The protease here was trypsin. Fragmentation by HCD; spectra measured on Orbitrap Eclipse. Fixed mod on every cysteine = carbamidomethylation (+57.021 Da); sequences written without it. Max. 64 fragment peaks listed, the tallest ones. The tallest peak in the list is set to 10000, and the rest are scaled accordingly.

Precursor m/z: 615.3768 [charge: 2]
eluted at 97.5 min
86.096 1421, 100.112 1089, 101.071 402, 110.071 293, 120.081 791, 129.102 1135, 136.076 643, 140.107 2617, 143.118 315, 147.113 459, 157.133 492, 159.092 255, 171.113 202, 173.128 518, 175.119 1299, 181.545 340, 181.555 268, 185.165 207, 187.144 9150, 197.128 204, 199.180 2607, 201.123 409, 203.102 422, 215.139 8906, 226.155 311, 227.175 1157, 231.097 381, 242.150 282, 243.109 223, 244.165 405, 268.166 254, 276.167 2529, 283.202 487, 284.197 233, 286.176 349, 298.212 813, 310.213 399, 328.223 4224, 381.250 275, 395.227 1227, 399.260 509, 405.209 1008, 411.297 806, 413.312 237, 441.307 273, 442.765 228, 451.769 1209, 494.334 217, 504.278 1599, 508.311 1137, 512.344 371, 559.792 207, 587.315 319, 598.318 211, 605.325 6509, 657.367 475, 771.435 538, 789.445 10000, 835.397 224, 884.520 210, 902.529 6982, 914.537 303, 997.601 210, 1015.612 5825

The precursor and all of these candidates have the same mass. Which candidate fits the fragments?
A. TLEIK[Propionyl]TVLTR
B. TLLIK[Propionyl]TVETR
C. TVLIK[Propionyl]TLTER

Answer B: TLLIK[Propionyl]TVETR.

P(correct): 0.90
Fragment annotation: y6 789.445, a2 187.144, b2 215.139, y7 902.529, y5 605.325, y8 1015.612, b3 328.223, internal LL-CO 199.180, y2 276.167, y4 504.278, immonium L/I 86.096, y1 175.119, y6 2+ 395.227, y7 2+ 451.769, internal LL 227.175, y8 2+ 508.311, y3 405.209, internal IK[Propionyl] 298.212, internal LIK[Propionyl] 411.297, y6-H2O 771.435, internal TV-CO 173.128, internal IK[Propionyl]T 399.260, internal ET-CO 203.102, internal TV 201.123, b3-H2O 310.213, internal ET 231.097, internal LIK[Propionyl]T 512.344, internal K[Propionyl]T 286.176, y5-H2O 587.315, internal IK[Propionyl]T-H2O 381.250, b4 441.307, internal K[Propionyl]T-H2O 268.166, a4 413.312, y7-H2O 2+ 442.765, y8-H2O 997.601, y7-H2O 884.520, b2-H2O 197.128